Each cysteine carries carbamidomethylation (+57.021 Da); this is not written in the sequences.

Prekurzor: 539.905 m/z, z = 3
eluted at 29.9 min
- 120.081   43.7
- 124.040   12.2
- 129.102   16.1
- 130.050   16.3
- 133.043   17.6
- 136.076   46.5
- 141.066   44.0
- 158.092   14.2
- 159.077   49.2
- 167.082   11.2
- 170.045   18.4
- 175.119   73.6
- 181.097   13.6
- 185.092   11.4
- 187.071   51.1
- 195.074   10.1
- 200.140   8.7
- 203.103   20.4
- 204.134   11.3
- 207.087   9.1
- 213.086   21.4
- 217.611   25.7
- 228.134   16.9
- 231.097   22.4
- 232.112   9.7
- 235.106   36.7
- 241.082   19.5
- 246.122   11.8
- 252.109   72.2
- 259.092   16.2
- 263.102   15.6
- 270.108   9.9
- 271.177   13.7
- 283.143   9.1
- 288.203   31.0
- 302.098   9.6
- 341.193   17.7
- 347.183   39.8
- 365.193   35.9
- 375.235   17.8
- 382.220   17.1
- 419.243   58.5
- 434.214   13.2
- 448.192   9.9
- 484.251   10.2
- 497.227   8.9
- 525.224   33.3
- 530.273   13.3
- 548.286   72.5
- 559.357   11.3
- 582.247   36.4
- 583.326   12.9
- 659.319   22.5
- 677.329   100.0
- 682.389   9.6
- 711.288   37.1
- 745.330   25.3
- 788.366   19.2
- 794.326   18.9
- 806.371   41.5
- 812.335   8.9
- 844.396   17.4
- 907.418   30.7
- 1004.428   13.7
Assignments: y1 +R 175.119, y2 +I 288.203, y3 +M 419.243, y4 +E 548.286, y5 +E 677.329, y6 +E 806.371, y7 +T 907.418, b2 +HN 252.109, b3 +L 365.193, b4 +C 525.224, b5 +G 582.247, b6 +E 711.288, b7 +T 812.335, y1-NH3 158.092, y2-NH3 271.177, y4-H2O 530.273, y5-H2O 659.319, y6-H2O 788.366, b3-H2O 347.183, b7-H2O 794.326, a4 497.227, internal GE-CO 159.077, internal GE 187.071, internal NL-CO 200.140, internal ET-CO 203.103, internal ET-H2O 213.086, internal NL 228.134, internal ET 231.097, internal EE-H2O 241.082, internal EE 259.092, imm. C(cam) 133.043
Peptide candidates: {"HNLCGETEEEMIR": "99%"}
PTMs: only the fixed ones
Intensity explained: 64%

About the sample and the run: Sample source (organism): Bos taurus. Sample details: material: lens cortex (laser capture microdissected). Enzyme used for proteolysis: trypsin. Instrument and fragmentation method: Q Exactive Plus, HCD.